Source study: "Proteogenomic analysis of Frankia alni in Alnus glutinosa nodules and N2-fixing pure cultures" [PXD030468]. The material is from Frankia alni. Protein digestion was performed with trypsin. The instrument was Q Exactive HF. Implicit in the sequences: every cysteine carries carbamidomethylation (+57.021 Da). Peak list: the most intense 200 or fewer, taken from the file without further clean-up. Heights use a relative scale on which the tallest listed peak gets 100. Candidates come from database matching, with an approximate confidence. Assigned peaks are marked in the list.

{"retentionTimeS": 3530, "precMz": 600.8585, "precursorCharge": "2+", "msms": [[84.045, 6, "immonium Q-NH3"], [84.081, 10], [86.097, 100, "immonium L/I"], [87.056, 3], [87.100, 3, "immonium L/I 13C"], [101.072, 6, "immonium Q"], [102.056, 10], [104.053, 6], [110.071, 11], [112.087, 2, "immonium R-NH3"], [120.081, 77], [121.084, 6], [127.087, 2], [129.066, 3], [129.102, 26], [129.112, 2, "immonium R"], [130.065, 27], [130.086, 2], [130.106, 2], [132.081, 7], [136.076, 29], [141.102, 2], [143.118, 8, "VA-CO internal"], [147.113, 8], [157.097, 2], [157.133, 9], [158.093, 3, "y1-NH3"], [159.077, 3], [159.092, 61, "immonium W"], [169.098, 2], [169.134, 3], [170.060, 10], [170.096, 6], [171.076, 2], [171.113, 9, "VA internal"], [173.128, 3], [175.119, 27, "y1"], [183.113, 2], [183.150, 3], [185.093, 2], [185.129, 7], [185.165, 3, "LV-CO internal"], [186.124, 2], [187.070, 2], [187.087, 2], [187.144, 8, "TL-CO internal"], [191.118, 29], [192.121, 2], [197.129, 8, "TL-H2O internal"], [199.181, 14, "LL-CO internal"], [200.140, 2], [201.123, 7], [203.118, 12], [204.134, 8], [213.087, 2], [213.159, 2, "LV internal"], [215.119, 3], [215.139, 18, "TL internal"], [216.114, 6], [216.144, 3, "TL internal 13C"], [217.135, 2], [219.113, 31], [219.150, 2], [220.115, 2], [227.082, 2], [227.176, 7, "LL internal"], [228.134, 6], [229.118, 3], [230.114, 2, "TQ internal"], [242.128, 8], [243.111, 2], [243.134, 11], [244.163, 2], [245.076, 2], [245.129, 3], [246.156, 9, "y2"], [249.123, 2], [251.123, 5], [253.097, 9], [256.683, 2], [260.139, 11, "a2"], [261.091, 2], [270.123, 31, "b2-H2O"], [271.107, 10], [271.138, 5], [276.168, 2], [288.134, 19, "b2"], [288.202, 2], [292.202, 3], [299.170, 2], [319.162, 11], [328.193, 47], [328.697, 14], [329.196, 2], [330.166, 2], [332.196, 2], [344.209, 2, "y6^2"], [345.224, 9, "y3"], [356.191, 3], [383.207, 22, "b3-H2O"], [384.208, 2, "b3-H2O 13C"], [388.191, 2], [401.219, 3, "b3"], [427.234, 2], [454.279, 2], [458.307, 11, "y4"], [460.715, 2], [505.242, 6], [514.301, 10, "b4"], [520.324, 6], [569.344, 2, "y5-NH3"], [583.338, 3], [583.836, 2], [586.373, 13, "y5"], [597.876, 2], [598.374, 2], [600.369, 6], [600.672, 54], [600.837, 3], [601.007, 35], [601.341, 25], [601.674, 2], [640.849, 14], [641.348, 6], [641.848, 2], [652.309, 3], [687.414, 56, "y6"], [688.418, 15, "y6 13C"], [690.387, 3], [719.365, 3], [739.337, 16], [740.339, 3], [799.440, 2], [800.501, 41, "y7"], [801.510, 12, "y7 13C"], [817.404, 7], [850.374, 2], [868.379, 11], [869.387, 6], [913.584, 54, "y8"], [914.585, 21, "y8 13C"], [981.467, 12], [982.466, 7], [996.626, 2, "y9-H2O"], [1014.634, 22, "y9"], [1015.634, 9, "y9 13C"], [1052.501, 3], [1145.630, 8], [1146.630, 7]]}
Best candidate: WTLLTQLVAR (very high)
PTMs: none
Monoisotopic mass: 1199.7026 Da
Precursor mass error: -0.2 ppm
Explained intensity: 45%
Backbone bonds with an ion: 9 of 9
Protein match: Aminopeptidase N (FRAAL1858, Q0RPM3)
Species: Frankia alni
Likely co-fragmented peptide: FALESFWDGK/2 at m/z 600.29, with 147.113 -> y1, 204.134 -> y2, 219.113 -> b2, 319.162 -> y3, 332.196 -> b3, 505.242 -> y4, 652.309 -> y5, 739.337 -> y6, 868.379 -> y7, 981.467 -> y8, 1052.501 -> y9